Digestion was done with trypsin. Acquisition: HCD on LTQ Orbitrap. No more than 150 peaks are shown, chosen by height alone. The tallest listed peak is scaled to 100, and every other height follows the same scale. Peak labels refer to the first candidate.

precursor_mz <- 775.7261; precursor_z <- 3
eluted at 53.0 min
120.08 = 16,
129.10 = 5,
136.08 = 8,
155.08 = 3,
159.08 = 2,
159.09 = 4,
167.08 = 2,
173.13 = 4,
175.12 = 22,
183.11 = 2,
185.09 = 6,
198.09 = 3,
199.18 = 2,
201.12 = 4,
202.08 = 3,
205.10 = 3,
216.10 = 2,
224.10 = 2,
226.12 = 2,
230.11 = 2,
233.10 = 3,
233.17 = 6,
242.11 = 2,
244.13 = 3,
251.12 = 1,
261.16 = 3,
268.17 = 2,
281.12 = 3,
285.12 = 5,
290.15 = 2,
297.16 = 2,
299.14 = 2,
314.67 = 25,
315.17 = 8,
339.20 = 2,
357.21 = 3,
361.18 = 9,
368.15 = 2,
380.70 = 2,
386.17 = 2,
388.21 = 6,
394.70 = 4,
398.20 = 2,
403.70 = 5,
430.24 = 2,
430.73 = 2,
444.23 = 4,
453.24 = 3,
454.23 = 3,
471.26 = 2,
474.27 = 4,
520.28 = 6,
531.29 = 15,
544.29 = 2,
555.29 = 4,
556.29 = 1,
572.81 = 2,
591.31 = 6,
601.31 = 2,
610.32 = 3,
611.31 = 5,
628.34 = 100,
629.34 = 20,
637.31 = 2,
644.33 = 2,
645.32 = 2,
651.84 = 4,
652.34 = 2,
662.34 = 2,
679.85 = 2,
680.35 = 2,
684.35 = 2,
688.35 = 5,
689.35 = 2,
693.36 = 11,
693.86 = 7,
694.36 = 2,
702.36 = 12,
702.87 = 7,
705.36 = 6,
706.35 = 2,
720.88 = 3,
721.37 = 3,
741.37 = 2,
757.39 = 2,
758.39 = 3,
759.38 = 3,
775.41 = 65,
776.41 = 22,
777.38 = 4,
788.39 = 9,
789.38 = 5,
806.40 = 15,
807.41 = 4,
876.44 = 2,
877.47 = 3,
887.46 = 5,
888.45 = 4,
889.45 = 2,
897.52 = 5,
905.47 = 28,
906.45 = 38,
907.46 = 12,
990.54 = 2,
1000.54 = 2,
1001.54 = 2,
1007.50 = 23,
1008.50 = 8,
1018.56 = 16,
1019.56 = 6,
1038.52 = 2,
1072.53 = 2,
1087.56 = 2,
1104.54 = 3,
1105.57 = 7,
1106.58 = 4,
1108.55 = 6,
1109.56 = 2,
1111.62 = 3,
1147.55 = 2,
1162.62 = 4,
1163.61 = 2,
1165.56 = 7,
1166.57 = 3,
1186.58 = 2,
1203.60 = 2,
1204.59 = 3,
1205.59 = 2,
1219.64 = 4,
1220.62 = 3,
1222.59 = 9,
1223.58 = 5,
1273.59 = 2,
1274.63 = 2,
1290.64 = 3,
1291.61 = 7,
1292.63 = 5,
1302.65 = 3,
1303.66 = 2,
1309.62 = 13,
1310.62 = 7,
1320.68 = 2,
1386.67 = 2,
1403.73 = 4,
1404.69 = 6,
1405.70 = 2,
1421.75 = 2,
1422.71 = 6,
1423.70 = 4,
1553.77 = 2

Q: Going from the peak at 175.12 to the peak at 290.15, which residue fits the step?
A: The gap equals 115.03 and corresponds to aspartate (D), which has a residue mass of 115.03.

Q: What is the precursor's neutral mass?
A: 2324.156 Da. Working: subtract the proton mass 1.00728 from the m/z, then multiply by 3.

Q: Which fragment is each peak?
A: 175.12 is y(1), 290.15 is y(2), 361.18 is y(3), 474.27 is y(4), 531.29 is y(5), 628.34 is y(6), 314.67 is y(6)^2+, 388.21 is y(7)^2+, 906.45 is y(8), 1007.50 is y(9), 1108.55 is y(10), 1165.56 is y(11), 1222.59 is y(12), 1309.62 is y(13), 1422.71 is y(14), 244.13 is b(2), 357.21 is b(3), 520.28 is b(4), 611.31 is y(6)-NH3, 757.39 is y(7)-H2O, 888.45 is y(8)-H2O, 1147.55 is y(11)-H2O, 1204.59 is y(12)-H2O, 1291.61 is y(13)-H2O, 1404.69 is y(14)-H2O, 226.12 is b(2)-H2O, 339.20 is b(3)-H2O, 155.08 is int(PG), 159.08 is int(GT), 173.13 is int(LS-CO), 183.11 is int(LS-H2O), 198.09 is int(GGT-H2O), 201.12 is int(LS), 202.08 is int(SGG), 205.10 is int(TM-CO), 216.10 is int(GGT), 233.10 is int(TM), 268.17 is int(PGI), 454.23 is int(PGIAD), 120.08 is imm. F, 136.08 is imm. Y, 629.34 is y(6) isotope, 889.45 is y(8)-H2O isotope, 907.46 is y(8) isotope, 1008.50 is y(9) isotope, 1109.56 is y(10) isotope, 1205.59 is y(12)-H2O isotope, 1223.58 is y(12) isotope, 1310.62 is y(13) isotope, 1405.70 is y(14)-H2O isotope, 1423.70 is y(14) isotope

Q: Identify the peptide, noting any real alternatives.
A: KDLYGNIVLSGGTTMFPGIADR, 0.90

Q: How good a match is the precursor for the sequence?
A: By calculation the m/z is 775.7351, which means an error of -11.6 ppm.